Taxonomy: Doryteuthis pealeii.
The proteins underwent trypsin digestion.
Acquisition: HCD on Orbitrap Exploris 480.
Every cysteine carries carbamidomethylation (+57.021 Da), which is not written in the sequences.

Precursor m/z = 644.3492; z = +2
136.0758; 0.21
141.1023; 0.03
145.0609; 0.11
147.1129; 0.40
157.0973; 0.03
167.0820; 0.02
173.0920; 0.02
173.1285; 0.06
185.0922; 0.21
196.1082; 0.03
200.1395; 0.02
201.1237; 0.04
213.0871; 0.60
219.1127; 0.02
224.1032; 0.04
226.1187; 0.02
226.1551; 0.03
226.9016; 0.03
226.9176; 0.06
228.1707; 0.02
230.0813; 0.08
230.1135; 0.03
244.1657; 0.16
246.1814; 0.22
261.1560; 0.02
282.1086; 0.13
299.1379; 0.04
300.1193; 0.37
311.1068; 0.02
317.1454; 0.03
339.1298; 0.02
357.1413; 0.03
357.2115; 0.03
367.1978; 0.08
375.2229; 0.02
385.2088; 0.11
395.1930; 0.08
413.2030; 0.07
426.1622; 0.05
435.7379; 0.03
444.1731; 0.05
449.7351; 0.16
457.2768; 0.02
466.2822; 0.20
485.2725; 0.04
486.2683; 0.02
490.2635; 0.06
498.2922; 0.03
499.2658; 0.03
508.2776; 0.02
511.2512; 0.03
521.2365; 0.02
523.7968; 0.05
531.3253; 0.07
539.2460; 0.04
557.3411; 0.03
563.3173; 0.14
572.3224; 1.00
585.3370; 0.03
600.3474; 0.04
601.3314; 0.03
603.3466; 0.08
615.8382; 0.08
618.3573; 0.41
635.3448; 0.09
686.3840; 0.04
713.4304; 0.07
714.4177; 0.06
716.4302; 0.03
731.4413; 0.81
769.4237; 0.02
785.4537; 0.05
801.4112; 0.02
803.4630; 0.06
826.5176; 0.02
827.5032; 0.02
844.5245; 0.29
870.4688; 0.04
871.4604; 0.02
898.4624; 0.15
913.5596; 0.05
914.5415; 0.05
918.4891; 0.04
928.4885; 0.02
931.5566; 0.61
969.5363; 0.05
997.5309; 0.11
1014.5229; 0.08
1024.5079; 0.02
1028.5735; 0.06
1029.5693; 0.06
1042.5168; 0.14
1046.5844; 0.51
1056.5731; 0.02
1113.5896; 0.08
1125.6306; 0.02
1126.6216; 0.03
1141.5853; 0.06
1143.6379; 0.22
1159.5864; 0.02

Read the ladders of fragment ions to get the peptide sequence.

The precursor at m/z 644.3492 with charge 2+ has a neutral mass of 1286.684 Da.

y ions read from the C-terminal end; the starting point is water plus a proton (19.018):
y1 147.1129: +128.0951 = K
y2 246.1814: +99.0685 = V
y3 375.2229: +129.0415 = E
y4 531.3253: +156.1024 = R
y5 618.3573: +87.0320 = S
y6 731.4413: +113.0840 = L/I
y7 844.5245: +113.0832 = L/I
y8 931.5566: +87.0321 = S
y9 1046.5844: +115.0278 = D
y10 1143.6379: +97.0535 = P
Gap between the last y ion and the whole peptide (MH+): 144.05 = possibly G + S (order not shown)

Beginning at a proton (1.007), read the b ions from the N-terminus:
b2 145.0609: +144.0536 = possibly G + S (order not shown)
b4 357.1413: +212.0804 = possibly D + P (order not shown)
b5 444.1731: +87.0318 = S
b? 1042.5168: +598.3437 = an unresolved gap
b? 1141.5853: +99.0685 = V
Delta (MH+ - H2O - last b): 128.10 = K

Combined: {144.0536}PDSLLSREVK. These steps give only the mass of each gap. Leu and Ile weigh the same, so both are written L.

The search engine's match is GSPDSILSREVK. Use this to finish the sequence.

144.0536 = GS (calculated 144.053)
Total: 1286.683 Da calculated, 1286.684 Da from the precursor.

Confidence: 0.99
Interpreted peaks:
* 145.0609 = b2
* 147.1129 = y1
* 157.0973 = internal-SP-CO
* 167.0820 = internal-SP-H2O
* 173.1285 = internal-SI-CO
* 185.0922 = internal-SP
* 201.1237 = internal-SI
* 213.0871 = internal-PD
* 224.1032 = b3-H2O
* 228.1707 = y2-H2O
* 246.1814 = y2
* 282.1086 = internal-SPD-H2O
* 300.1193 = internal-SPD
* 339.1298 = b4-H2O
* 357.1413 = b4
* 357.2115 = y3-H2O
* 375.2229 = y3
* 413.2030 = internal-PDSI
* 426.1622 = b5-H2O
* 444.1731 = b5
* 457.2768 = y8-H2O 2+
* 466.2822 = y8 2+
* 486.2683 = internal-LSRE
* 523.7968 = y9 2+
* 531.3253 = y4
* 539.2460 = b6-H2O
* 563.3173 = y10-H2O 2+
* 572.3224 = y10 2+
* 600.3474 = y5-H2O
* 601.3314 = y5-NH3
* 615.8382 = y11 2+
* 618.3573 = y5
* 635.3448 = prec-H2O 2+
* 713.4304 = y6-H2O
* 714.4177 = y6-NH3
* 731.4413 = y6
* 826.5176 = y7-H2O
* 827.5032 = y7-NH3
* 844.5245 = y7
* 931.5566 = y8
* 1014.5229 = a10
* 1024.5079 = b10-H2O
* 1028.5735 = y9-H2O
* 1029.5693 = y9-H2O isotope
* 1042.5168 = b10
* 1046.5844 = y9
* 1113.5896 = a11
* 1125.6306 = y10-H2O
* 1141.5853 = b11
* 1143.6379 = y10